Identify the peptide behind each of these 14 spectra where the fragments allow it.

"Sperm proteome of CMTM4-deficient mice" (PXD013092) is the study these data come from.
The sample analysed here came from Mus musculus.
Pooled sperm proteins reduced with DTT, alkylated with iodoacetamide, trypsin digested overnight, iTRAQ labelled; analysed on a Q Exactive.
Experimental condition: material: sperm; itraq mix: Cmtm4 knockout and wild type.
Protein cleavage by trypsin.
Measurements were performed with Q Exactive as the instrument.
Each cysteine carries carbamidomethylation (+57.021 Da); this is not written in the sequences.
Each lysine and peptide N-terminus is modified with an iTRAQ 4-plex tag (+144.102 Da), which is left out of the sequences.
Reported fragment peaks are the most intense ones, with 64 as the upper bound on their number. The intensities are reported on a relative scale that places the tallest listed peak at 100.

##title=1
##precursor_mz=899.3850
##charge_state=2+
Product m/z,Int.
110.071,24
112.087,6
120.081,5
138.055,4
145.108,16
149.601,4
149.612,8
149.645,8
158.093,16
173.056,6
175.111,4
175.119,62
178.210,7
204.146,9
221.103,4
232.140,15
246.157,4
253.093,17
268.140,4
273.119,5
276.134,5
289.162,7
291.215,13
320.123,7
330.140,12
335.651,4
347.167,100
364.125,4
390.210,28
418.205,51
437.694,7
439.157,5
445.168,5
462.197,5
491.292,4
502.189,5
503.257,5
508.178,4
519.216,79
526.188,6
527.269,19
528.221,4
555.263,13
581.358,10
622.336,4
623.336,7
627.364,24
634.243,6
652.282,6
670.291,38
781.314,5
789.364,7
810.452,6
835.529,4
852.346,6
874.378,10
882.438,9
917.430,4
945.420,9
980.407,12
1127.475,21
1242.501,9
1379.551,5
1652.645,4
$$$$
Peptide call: SGEHDFGAAFDGDGDR selected as M+1 0.99
Chemical formula: C72[13C]3H105N22[15N]O29; Protein match: Phosphoglucomutase-1 (Pgm1, Q9D0F9); Order taken from the database: G14-D15
Interpreted peaks: imm. H = 110.071, imm. R-NH3 = 112.087, imm. F = 120.081, cleaved tag = 145.108, y1-NH3+ = 158.093, internal DG = 173.056, y1+ = 175.119, a1+ = 204.146, b1+ = 232.140, internal HD = 253.093, y2-NH3+ = 273.119, internal FGA = 276.134, b2+ = 289.162, internal DFG = 320.123, y3-NH3+ = 330.140, y3+ = 347.167, a3+ = 390.210, b3+ = 418.205, internal GEHD = 439.157, y4-NH3+ = 445.168, y4+ = 462.197, y5-NH3+ = 502.189, y5+ = 519.216, a4+ = 527.269, b4+ = 555.263, y6+ = 634.243, b5-H2O+ = 652.282, b5+ = 670.291, y7+ = 781.314, y8+ = 852.346, b7+ = 874.378, b8+ = 945.420, y10+ = 980.407, y11+ = 1127.475, y12+ = 1242.501, y13+ = 1379.551

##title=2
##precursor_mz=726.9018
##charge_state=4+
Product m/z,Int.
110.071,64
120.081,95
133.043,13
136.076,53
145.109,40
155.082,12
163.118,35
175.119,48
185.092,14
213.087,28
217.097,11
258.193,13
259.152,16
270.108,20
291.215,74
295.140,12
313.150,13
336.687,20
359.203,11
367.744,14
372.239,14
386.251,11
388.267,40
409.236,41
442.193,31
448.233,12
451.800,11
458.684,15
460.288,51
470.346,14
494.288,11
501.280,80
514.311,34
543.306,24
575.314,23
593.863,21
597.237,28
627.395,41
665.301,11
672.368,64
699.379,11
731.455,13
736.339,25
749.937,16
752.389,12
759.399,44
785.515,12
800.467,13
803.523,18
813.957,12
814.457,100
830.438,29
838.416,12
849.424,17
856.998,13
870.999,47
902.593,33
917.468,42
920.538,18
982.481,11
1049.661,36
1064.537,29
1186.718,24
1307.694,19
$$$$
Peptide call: KVTSVVFHPSQELVFSASPDATIR selected as M+1 0.99
Chemical formula: C126[13C]6H211N33[15N]2O38; Protein match: Pre-mRNA-processing factor 19 (Prpf19, Q99KP6); Order taken from the database: K1-V5, P9-Q11, A21-I23
Interpreted peaks: imm. H = 110.071, imm. F = 120.081, cleaved tag = 145.109, y1+ = 175.119, internal PS = 185.092, internal PD = 213.087, internal PSQ-H2O = 295.140, internal PSQ = 313.150, y6++ = 336.687, internal PSQE = 442.193, b6++ = 451.800, y4+ = 460.288, b12+++ = 543.306, y5+ = 575.314, b8++ = 593.863, y6+ = 672.368, b11++ = 749.937, y7+ = 759.399, b5-H2O+ = 785.515, b5+ = 803.523, b12++ = 814.457, y8+ = 830.438, b13++ = 870.999, b6+ = 902.593, y9+ = 917.468, b14++ = 920.538, b7+ = 1049.661, y10+ = 1064.537, b8+ = 1186.718

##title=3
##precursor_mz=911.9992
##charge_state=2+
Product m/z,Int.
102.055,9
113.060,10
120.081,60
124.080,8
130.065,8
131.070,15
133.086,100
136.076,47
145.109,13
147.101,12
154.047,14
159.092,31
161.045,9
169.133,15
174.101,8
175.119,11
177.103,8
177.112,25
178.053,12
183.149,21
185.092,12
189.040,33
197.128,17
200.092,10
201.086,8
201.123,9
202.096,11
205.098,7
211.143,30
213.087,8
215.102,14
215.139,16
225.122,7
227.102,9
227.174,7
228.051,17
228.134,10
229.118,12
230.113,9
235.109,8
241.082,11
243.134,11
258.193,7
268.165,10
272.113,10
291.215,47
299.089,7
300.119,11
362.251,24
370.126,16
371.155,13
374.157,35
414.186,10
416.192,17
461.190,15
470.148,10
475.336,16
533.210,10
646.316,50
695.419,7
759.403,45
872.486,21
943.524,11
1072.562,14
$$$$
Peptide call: LSEGDLLAEIETDK selected as M+2 0.90
Chemical formula: C73[13C]6H133N17[15N]2O29; Protein match: Dihydrolipoyllysine-residue acetyltransferase component of pyruvate dehydrogenase complex, mitochondrial (Dlat, Q8BMF4); Order taken from the database: S2-D5, I10-D13
Interpreted peaks: imm. E = 102.055, cleaved tag = 145.109, b1+ = 258.193, y1+ = 291.215, b5+ = 646.316, b6+ = 759.403, b7+ = 872.486, b8+ = 943.524, b9+ = 1072.562

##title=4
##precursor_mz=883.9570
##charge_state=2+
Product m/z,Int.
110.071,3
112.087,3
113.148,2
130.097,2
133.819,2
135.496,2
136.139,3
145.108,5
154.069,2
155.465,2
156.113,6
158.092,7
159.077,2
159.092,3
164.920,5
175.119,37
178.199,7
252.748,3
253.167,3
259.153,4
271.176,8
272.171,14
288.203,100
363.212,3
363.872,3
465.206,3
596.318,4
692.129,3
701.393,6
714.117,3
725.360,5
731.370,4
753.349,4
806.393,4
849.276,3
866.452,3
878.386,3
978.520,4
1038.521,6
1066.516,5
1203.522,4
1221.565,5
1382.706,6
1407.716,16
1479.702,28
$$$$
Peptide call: NTLEEIAELQGDIR + a sodium ion in place of a proton (+21.982 Da) (site open) 0.90
Protein match: Tektin-2 (Tekt2, Q922G7)
Interpreted peaks: imm. R-NH3 = 112.087, cleaved tag = 145.108, y1-NH3+ = 158.092, y1+ = 175.119, b1+ = 259.153, y2-NH3+ = 271.176, y2+ = 288.203, y6+ = 701.393, a5+ = 725.360, b5+ = 753.349, a8+ = 1038.521, b8+ = 1066.516, y12+ = 1407.716, b12+ = 1479.702

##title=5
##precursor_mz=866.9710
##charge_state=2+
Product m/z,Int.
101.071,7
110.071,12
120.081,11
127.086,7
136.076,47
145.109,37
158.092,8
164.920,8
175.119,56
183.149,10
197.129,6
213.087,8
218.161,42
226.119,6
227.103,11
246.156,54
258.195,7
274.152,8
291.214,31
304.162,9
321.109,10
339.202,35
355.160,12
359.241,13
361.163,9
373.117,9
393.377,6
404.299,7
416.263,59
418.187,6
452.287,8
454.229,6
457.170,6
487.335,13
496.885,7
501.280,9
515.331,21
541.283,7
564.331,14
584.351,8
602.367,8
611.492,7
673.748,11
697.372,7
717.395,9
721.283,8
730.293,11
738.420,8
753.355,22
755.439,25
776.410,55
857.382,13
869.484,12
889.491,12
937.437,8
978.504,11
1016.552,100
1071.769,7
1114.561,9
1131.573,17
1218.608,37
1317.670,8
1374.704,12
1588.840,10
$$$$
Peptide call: TIGVSN(deam)FNPLQIER 0.99
Chemical formula: C74[13C]3H125N20[15N]O24; Precursor mass error: -0.2 ppm; Protein match: Aldo-keto reductase family 1 member B1 (Akr1b1, P45376); Order taken from the database: P9-I12
Interpreted peaks: imm. Q = 101.071, imm. F = 120.081, cleaved tag = 145.109, y1-NH3+ = 158.092, y1+ = 175.119, a1+ = 218.161, b1+ = 246.156, y2+ = 304.162, internal PLQ = 339.202, b2+ = 359.241, b3+ = 416.263, internal PLQI = 452.287, a4+ = 487.335, b4+ = 515.331, b5-H2O+ = 584.351, b5+ = 602.367, b6+ = 717.395, y6-NH3+ = 738.420, y6+ = 755.439, y7+ = 869.484, b8+ = 978.504, y8+ = 1016.552, y9-NH3+ = 1114.561, y9+ = 1131.573, y10+ = 1218.608, y11+ = 1317.670, y12+ = 1374.704

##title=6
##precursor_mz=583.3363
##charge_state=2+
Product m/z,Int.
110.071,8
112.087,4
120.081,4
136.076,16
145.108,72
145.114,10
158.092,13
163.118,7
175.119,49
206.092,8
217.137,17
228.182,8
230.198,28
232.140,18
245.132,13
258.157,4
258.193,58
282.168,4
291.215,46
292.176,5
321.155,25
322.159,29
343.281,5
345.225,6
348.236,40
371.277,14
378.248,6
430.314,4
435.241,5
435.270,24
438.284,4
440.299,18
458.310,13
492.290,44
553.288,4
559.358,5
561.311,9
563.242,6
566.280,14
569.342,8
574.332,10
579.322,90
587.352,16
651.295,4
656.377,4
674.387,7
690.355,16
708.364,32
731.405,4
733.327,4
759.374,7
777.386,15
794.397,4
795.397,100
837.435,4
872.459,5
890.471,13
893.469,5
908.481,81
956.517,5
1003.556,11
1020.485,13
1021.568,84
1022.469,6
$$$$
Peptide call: LLSESGSGK 0.99
Chemical formula: C44[13C]6H88N12[15N]2O17; Precursor mass error: -1.1 ppm; Protein match: Hexokinase-1 (Hk1, P17710); Order taken from the database: none
Interpreted peaks: cleaved tag = 145.108, a1+ = 230.198, b1+ = 258.193, y1+ = 291.215, a2+ = 343.281, y2+ = 348.236, b2+ = 371.277, a3+ = 430.314, y3+ = 435.270, b3-H2O+ = 440.299, b3+ = 458.310, y4+ = 492.290, a4+ = 559.358, y5-H2O+ = 561.311, b4-H2O+ = 569.342, prec-H2O++ = 574.332, y5+ = 579.322, b4+ = 587.352, b5-H2O+ = 656.377, b5+ = 674.387, y6-H2O+ = 690.355, y6+ = 708.364, b6+ = 731.405, y7-H2O+ = 777.386, y7+ = 795.397, y8-H2O+ = 890.471, y8+ = 908.481

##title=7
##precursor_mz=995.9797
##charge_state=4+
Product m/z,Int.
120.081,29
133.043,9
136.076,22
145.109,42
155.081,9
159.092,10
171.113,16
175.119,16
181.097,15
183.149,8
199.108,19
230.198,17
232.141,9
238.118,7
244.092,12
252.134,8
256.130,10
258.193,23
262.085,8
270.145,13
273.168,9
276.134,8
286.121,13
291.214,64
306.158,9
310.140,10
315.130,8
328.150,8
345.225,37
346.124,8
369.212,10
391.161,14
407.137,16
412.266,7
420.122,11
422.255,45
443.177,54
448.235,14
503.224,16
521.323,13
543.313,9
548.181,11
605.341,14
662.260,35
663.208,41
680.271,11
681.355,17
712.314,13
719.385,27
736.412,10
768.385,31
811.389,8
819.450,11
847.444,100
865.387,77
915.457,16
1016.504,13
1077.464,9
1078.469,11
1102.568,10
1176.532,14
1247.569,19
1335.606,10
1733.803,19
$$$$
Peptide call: SLPYNQPGTCYTLVALPTEDPTAVACTFSCVMK selected as M+1 0.90
Chemical formula: C169[13C]6H275N41[15N]2O54S4; Protein match: Coatomer subunit gamma-1 (Copg1, Q9QZE5); Order taken from the database: P3-Y4, P7-T9, C10-V24
Interpreted peaks: imm. F = 120.081, imm. C(cam) = 133.043, imm. Y = 136.076, cleaved tag = 145.109, b1+ = 232.141, internal PGT-H2O = 238.118, internal PTA-H2O = 252.134, internal PGT = 256.130, internal PTA = 270.145, y1+ = 291.214, internal PTE-H2O = 310.140, internal PTE = 328.150, b2+ = 345.225, internal TED = 346.124, internal PTAV = 369.212, y2+ = 422.255, internal PTED = 443.177, internal PYNQ = 503.224, y3+ = 521.323, b4+ = 605.341, internal PGTCYT = 680.271, y4+ = 681.355, b5+ = 719.385, y5+ = 768.385, a6+ = 819.450, b6+ = 847.444, y6+ = 915.457, y7+ = 1016.504, b9+ = 1102.568, y8+ = 1176.532, y9+ = 1247.569

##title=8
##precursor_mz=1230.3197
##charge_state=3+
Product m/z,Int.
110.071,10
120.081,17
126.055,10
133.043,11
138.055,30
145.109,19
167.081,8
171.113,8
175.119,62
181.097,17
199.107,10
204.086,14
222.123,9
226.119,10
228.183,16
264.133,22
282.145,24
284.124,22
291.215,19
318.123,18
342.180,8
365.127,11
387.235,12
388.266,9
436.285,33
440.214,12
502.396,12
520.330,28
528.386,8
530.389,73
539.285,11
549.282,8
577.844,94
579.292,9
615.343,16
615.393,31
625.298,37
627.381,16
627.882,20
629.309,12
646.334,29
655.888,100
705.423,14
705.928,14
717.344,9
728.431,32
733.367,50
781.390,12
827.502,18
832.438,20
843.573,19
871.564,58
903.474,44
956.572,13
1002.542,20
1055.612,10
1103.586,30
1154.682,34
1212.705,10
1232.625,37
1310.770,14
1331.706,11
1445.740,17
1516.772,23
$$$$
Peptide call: LKPPFPADVGVFGCPTTVANVETVAVSPTICR selected as M+1 0.99
Chemical formula: C160[13C]6H267N41[15N]2O47S2; Protein match: NADH dehydrogenase [ubiquinone] flavoprotein 1, mitochondrial (Ndufv1, Q91YT0); Order taken from the database: L1-K2, P3-F5, P6-A7, F12-V18, T29-C31
Interpreted peaks: imm. F = 120.081, imm. C(cam) = 133.043, cleaved tag = 145.109, internal VA = 171.113, y1+ = 175.119, internal PT-H2O = 181.097, internal PT = 199.107, internal PAD = 284.124, y2-NH3+ = 318.123, internal PPF = 342.180, internal FGC = 365.127, b5++ = 436.285, internal PADVG = 440.214, a2+ = 502.396, b7++ = 520.330, b2+ = 530.389, internal PADVGV = 539.285, y4+ = 549.282, b8++ = 577.844, internal PPFPAD = 625.298, b9++ = 627.381, b9++ isotope = 627.882, y5-NH3+ = 629.309, y5+ = 646.334, b10++ = 655.888, b11++ = 705.423, b11++ isotope = 705.928, y6+ = 733.367, y7+ = 832.438, a5+ = 843.573, b5+ = 871.564, y8+ = 903.474, y9+ = 1002.542, y10+ = 1103.586, b8+ = 1154.682, y11+ = 1232.625, b10+ = 1310.770, y12+ = 1331.706, y13+ = 1445.740, y14+ = 1516.772

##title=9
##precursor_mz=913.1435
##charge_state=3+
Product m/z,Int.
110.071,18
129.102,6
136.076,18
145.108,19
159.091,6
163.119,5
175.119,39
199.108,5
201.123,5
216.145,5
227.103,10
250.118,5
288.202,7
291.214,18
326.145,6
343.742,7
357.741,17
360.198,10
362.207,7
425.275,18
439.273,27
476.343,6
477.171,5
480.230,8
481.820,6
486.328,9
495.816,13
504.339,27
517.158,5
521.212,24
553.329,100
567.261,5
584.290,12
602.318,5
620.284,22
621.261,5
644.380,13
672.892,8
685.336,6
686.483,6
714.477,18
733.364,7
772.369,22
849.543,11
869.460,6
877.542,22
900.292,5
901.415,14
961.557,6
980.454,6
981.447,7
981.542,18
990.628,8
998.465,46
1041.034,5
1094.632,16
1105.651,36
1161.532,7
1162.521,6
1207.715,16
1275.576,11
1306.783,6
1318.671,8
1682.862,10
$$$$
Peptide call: SKPLYLDISGVNYPESTSHGQR selected as M+1 0.99
Chemical formula: C115[13C]6H190N32[15N]2O38; Order taken from the database: S1-K2, P3-L4, I8-V11, S18-H19, G20-Q21
Interpreted peaks: imm. H = 110.071, imm. Y = 136.076, cleaved tag = 145.108, y1+ = 175.119, internal PE-CO = 199.108, internal IS = 201.123, internal PE = 227.103, internal TSH = 326.145, b4++ = 357.741, y3+ = 360.198, b5++ = 439.273, a2+ = 476.343, y4-NH3+ = 480.230, b2-H2O+ = 486.328, b6++ = 495.816, b2+ = 504.339, b7++ = 553.329, y5-NH3+ = 567.261, y5+ = 584.290, internal PLYLD = 602.318, b9-H2O++ = 644.380, b10-H2O++ = 672.892, y6+ = 685.336, a4+ = 686.483, b4+ = 714.477, y7+ = 772.369, a5+ = 849.543, b5+ = 877.542, y8+ = 901.415, y9-H2O+ = 980.454, y9-NH3+ = 981.447, b6+ = 990.628, y9+ = 998.465, b7+ = 1105.651, y10+ = 1161.532, y11+ = 1275.576

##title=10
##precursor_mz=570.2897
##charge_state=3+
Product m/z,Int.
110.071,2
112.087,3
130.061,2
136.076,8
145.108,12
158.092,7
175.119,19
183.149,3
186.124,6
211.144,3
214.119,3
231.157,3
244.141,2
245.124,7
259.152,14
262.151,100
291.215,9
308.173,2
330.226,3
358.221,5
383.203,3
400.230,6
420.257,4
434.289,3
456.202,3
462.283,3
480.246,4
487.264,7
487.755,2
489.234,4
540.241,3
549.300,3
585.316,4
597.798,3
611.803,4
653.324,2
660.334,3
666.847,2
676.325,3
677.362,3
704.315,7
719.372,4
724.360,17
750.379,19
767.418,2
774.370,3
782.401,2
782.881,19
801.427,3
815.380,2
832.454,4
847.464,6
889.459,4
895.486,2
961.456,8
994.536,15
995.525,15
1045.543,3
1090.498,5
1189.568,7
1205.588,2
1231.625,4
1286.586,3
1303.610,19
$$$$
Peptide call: NVECGVRPLYDSR 0.99
Chemical formula: C69[13C]3H117N22[15N]O23S; Precursor mass error: -0.7 ppm; Protein match: Serine protease 55 (Prss55, Q14BX2); Order taken from the database: C4-G5, V6-R7
Interpreted peaks: imm. R-NH3 = 112.087, imm. Y = 136.076, cleaved tag = 145.108, y1-NH3+ = 158.092, y1+ = 175.119, internal PL-CO = 183.149, internal PL = 211.144, a1+ = 231.157, y2-H2O+ = 244.141, y2-NH3+ = 245.124, b1+ = 259.152, y2+ = 262.151, a2+ = 330.226, b2+ = 358.221, b7++ = 480.246, b3+ = 487.264, internal PLYD = 489.234, y4+ = 540.241, b9++ = 585.316, y10++ = 611.803, y5+ = 653.324, b10++ = 666.847, y11++ = 676.325, b5+ = 704.315, b11++ = 724.360, y6+ = 750.379, y7-NH3+ = 889.459, y9-NH3+ = 1045.543

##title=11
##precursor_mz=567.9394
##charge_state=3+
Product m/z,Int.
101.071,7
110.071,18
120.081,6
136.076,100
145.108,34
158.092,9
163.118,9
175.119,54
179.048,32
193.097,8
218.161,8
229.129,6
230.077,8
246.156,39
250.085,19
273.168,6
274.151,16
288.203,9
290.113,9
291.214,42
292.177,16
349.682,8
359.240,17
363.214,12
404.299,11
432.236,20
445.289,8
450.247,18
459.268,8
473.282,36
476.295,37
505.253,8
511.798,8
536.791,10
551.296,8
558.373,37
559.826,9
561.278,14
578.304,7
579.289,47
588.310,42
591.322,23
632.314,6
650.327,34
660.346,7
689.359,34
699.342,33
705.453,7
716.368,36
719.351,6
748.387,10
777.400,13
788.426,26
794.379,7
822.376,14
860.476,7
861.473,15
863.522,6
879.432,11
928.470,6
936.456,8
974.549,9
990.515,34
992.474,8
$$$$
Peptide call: FASEAN(deam)GYQDNIAR selected as M+1 0.90
Chemical formula: C70[13C]3H109N20[15N]O26; Protein match: Desmin (Des, P31001); Order taken from the database: none
Interpreted peaks: imm. Q = 101.071, imm. F = 120.081, imm. Y = 136.076, cleaved tag = 145.108, y1-NH3+ = 158.092, y1+ = 175.119, y2-NH3+ = 229.129, internal DN = 230.077, y2+ = 246.156, b1+ = 292.177, y6-H2O++ = 349.682, y3+ = 359.240, b2+ = 363.214, b3-H2O+ = 432.236, b3+ = 450.247, y4+ = 473.282, a4+ = 551.296, b4-H2O+ = 561.278, b4+ = 579.289, y5+ = 588.310, b5-H2O+ = 632.314, b5+ = 650.327, y6-NH3+ = 699.342, y6+ = 716.368, a7+ = 794.379, b7+ = 822.376, y7+ = 879.432, y8+ = 936.456

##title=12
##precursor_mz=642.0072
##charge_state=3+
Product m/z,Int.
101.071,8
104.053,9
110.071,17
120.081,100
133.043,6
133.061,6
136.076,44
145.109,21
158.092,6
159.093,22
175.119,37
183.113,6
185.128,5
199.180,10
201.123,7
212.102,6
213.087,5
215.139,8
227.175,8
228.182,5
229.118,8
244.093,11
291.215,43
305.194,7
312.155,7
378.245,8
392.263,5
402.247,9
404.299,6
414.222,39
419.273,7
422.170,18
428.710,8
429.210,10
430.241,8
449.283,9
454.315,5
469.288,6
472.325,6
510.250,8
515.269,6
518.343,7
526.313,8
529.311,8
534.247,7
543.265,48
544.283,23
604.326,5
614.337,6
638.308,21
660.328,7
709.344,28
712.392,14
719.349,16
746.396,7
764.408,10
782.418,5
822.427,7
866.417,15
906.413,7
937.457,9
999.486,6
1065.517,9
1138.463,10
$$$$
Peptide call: GPVAGWMNALEAYQK selected as M+1 0.85
Chemical formula: C82[13C]6H135N21[15N]2O23S; Protein match: Cytosolic non-specific dipeptidase (Cndp2, Q9D1A2); Order taken from the database: G1-A4, M7-L10, E11-Y13
Interpreted peaks: imm. Q = 101.071, imm. M = 104.053, imm. Y = 136.076, cleaved tag = 145.109, imm. W = 159.093, y1+ = 291.215, y2-NH3+ = 402.247, y2+ = 419.273, b4+ = 469.288, b5+ = 526.313, b6+ = 712.392, y11-NH3++ = 719.349, y5-H2O+ = 764.408, y5+ = 782.418

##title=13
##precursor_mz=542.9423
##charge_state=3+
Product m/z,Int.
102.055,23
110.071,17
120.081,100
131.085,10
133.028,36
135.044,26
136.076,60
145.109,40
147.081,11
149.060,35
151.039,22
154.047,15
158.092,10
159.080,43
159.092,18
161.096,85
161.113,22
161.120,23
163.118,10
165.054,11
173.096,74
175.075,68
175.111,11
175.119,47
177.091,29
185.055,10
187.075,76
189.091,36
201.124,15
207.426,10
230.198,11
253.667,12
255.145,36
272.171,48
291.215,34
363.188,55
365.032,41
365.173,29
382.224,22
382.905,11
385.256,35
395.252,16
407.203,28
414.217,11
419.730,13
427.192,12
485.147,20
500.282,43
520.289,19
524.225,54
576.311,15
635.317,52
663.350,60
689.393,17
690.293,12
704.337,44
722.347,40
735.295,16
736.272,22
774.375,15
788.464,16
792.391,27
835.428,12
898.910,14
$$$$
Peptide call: DFLDSLEYDIPR 0.99
Chemical formula: C71[13C]3H111N16[15N]O24; Precursor mass error: -0.5 ppm; Protein match: Radial spoke head protein 9 homolog (Rsph9, Q9D9V4); Order taken from the database: D1-F2
Interpreted peaks: imm. E = 102.055, imm. F = 120.081, imm. Y = 136.076, cleaved tag = 145.109, y1-NH3+ = 158.092, y1+ = 175.119, y2-NH3+ = 255.145, y2+ = 272.171, y3+ = 385.256, b2+ = 407.203, y4+ = 500.282, b3+ = 520.289, b4+ = 635.317, y5+ = 663.350, b5-H2O+ = 704.337, b5+ = 722.347, y6-H2O+ = 774.375, y6+ = 792.391, b6+ = 835.428

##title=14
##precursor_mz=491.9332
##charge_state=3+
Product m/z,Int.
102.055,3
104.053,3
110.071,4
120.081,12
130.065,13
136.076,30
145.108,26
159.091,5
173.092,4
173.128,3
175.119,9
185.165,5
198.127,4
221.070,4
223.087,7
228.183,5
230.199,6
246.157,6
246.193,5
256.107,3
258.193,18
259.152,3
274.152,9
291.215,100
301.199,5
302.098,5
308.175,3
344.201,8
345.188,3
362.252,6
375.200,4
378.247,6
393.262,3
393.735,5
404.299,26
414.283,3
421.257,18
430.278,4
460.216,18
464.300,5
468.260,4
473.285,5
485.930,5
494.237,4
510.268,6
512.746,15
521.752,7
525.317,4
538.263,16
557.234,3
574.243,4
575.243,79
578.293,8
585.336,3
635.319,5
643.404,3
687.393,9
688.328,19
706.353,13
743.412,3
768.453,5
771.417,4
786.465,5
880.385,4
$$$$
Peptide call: EADDIVN(-nh3)WLK 0.75
Interpreted peaks: imm. E = 102.055, cleaved tag = 145.108, imm. W = 159.091, a1+ = 246.157, b1+ = 274.152, y1+ = 291.215, internal ADD = 302.098, y4++ = 344.201, b2+ = 345.188, y5++ = 393.735, y2+ = 404.299, b3+ = 460.216, prec-H2O+++ = 485.930, b4-H2O+ = 557.234, b4+ = 575.243, y4+ = 687.393, b5+ = 688.328, y5+ = 786.465